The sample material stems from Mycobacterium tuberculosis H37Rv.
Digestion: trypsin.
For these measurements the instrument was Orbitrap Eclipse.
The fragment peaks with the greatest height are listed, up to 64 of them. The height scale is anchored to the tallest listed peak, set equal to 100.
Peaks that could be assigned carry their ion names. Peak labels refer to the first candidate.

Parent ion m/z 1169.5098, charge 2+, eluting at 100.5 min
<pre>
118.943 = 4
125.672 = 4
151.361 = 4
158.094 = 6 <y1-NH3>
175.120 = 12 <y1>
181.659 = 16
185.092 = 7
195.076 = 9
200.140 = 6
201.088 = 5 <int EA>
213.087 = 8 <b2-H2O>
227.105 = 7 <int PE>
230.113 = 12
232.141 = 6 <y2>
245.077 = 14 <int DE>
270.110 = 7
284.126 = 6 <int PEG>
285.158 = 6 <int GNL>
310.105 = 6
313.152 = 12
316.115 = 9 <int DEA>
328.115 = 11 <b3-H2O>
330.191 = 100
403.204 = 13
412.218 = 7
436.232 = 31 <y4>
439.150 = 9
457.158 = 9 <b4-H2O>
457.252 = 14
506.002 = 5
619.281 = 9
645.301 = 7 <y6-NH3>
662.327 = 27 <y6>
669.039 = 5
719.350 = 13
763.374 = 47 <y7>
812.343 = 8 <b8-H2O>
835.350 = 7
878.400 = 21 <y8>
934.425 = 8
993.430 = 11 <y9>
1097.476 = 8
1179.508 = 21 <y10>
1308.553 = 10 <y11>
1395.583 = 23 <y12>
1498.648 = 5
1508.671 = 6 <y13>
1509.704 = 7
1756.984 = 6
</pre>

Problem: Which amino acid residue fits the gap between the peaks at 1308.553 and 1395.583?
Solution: Here the gap is 87.030, a match for serine (S) with its residue mass of 87.032.

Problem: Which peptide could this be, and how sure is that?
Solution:
1. ETDEAGNLISEWDDTPEGFGR - 0.99